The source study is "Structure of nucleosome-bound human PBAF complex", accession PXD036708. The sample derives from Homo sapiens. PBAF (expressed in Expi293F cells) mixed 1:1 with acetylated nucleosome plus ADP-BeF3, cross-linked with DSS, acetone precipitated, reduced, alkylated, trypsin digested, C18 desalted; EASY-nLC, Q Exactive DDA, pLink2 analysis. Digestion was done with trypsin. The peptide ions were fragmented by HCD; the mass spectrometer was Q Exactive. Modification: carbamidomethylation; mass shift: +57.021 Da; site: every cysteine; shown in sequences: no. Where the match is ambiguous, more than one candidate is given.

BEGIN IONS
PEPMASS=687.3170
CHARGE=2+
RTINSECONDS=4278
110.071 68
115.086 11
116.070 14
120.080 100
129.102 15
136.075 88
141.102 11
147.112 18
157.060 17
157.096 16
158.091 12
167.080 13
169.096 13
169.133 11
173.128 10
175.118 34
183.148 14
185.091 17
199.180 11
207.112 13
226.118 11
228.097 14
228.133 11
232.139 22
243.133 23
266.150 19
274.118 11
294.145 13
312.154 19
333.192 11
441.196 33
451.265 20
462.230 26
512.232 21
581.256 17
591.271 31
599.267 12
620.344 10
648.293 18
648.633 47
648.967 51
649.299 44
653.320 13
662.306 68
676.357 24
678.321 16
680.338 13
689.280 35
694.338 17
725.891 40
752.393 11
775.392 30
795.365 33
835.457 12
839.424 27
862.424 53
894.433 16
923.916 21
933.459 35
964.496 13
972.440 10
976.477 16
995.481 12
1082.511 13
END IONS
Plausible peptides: {"GSFSTVFGEEWK": "very high, 99%"}
Precursor error: -7.6 ppm | Matched intensity: 21% | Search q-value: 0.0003 | From protein: AT-rich interactive domain-containing protein 2 (ARID2, Q68CP9) | Location: 215-226 | Stretches of unproven order: G1-F3
Annotated peaks: 120.08 (F immonium), 795.37 (y6), 591.27 (y4), 462.23 (y3), 147.11 (y1), 648.29 (y5), 894.43 (y7), 678.32 (precursor-H2O 2+), 129.10 (y1-H2O), 1082.51 (y9), 995.48 (y8), 274.12 (b3-H2O), 333.19 (y2)